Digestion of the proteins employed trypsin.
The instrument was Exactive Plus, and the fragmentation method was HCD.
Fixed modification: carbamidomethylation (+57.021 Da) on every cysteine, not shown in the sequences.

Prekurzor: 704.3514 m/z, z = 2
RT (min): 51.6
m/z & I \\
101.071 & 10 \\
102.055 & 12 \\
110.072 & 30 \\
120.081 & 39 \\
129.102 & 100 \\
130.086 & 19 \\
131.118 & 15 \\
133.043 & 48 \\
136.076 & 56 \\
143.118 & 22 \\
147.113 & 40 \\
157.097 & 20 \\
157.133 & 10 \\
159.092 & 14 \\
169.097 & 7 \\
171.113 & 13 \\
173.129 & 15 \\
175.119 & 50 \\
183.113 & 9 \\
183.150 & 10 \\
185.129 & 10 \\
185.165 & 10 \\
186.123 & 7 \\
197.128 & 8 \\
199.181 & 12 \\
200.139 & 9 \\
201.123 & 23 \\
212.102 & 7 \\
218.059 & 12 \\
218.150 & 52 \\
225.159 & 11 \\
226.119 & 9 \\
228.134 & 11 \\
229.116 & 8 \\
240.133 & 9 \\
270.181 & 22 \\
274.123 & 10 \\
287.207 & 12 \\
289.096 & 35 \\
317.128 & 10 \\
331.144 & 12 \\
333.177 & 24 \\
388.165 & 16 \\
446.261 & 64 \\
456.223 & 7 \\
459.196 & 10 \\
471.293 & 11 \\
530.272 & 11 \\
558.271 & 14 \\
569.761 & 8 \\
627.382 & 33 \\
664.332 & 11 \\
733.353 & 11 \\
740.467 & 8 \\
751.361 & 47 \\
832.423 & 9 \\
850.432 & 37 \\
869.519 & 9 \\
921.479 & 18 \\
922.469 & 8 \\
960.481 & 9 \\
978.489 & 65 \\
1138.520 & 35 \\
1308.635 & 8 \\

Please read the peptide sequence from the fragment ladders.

The neutral mass of the precursor (m/z 704.3514, 2+) is 1406.688 Da.

y series, C-terminal end first, starting from the mass of water plus a proton (19.018):
y1 147.113: +128.095 = K
y2 218.150: +71.037 = A
y3 333.177: +115.027 = D
y4 446.261: +113.084 = L/I
y? 664.332: +218.071 = a gap that fits A + M(+15.99), or M + S (order open)
y? 751.361: +87.029 = S
y? 850.432: +99.071 = V
y? 978.489: +128.057 = a gap that fits Q, or A + G (order open)
y? 1138.520: +160.031 = C(+57.02)
y? 1308.635: +170.115 = a gap that fits A + V, or G + L/I (order open)
The last y ion falls 99.06 short of MH+, which corresponds to V

In the b series, reading runs from the N-terminus and begins at a proton (1.007):
b? 157.097: +156.090 = a gap that fits R, or G + V (order open)
b? 270.181: +113.084 = L/I
b? 558.271: +288.090 = a gap that fits C(+57.02) + Q (order open)

The complement of y 1308.635 lies 57.03 from b 157.097: G

The steps fix VGLC[gap 128.057]VS[gap 218.071]LDAK, where a mass stands for residues that they leave open. L is written for L/I.

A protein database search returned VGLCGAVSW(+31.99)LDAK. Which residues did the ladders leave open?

GA accounts for the 128.057 gap (calc. 128.059).
W(+31.99) accounts for the 218.071 gap (calc. 218.069).
Calculated mass 1406.686 Da; observed 1406.688 Da.

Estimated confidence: very likely
Labelled peaks:
129.102: a2
130.086: y1-NH3
133.043: imm. C(cam)
143.118: internal GL-CO
147.113: y1
157.097: b2
159.092: imm. W
171.113: internal GL
200.139: y2-H2O
201.123: y2-NH3
218.059: internal CG
218.150: y2
228.134: internal GAV
229.116: internal LD
270.181: b3
274.123: internal LC
289.096: internal CGA
331.144: internal GLC
333.177: y3
388.165: internal GLCG
446.261: y4
530.272: a6
558.271: b6
569.761: y10++
664.332: y5
733.353: y6-H2O
751.361: y6
832.423: y7-H2O
850.432: y7
960.481: y9-H2O
978.489: y9
1138.520: y10
1308.635: y12